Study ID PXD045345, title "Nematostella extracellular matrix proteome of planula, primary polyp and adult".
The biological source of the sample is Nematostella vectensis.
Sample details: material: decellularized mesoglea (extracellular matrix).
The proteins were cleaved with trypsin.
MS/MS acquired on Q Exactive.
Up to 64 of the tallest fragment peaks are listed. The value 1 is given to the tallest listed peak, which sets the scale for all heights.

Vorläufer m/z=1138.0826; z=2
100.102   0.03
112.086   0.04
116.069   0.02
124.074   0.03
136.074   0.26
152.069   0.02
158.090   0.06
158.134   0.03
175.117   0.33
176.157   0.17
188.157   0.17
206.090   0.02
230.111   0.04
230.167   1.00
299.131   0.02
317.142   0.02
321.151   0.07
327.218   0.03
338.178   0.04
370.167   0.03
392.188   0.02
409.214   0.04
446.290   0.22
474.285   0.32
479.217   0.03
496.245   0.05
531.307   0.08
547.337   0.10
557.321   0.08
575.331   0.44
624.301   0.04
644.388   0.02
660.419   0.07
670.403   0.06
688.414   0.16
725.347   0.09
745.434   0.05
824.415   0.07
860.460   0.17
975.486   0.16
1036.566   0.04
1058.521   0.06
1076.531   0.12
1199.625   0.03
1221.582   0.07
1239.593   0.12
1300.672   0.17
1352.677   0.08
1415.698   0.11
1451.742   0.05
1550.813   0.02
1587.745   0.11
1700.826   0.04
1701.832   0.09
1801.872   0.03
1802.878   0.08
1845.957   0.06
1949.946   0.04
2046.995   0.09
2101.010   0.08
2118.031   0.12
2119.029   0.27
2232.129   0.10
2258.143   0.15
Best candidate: [TMT6plex]-PFTIGDDTYIVVTQSAYR
Reliability: 99%
Other possibilities: none
Modified residues: a TMT 6/10/11-plex tag on the N-terminus
Precursor error: -10.0 ppm
Bonds covered: 17 of 17
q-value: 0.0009
Observed mass: 2274.151 Da
Order not fixed by the main ion series: none
Peak identities: 112.086 -> imm R-17 | 136.074 -> imm Y | 158.090 -> y1-17 | 175.117 -> y1 | 230.111 -> int TQ | 230.167 -> whole tag | 299.131 -> int TQS-18 | 317.142 -> int TQS | 321.151 -> y2-17 | 327.218 -> b1 | 338.178 -> y2 | 392.188 -> y3-17 | 409.214 -> y3 | 446.290 -> a2 | 474.285 -> b2 | 479.217 -> y4-17 | 496.245 -> y4 | 547.337 -> a3 | 557.321 -> b3-18 | 575.331 -> b3 | 624.301 -> y5 | 660.419 -> a4 | 670.403 -> b4-18 | 688.414 -> b4 | 725.347 -> y6 | 745.434 -> b5 | 824.415 -> y7 | 860.460 -> b6 | 975.486 -> b7 | 1036.566 -> y9 | 1058.521 -> b8-18 | 1076.531 -> b8 | 1199.625 -> y10 | 1221.582 -> b9-18 | 1239.593 -> b9 | 1300.672 -> y11 | 1352.677 -> b10 | 1415.698 -> y12 | 1451.742 -> b11 | 1550.813 -> b12 | 1587.745 -> y14 | 1700.826 -> y15 | 1801.872 -> y16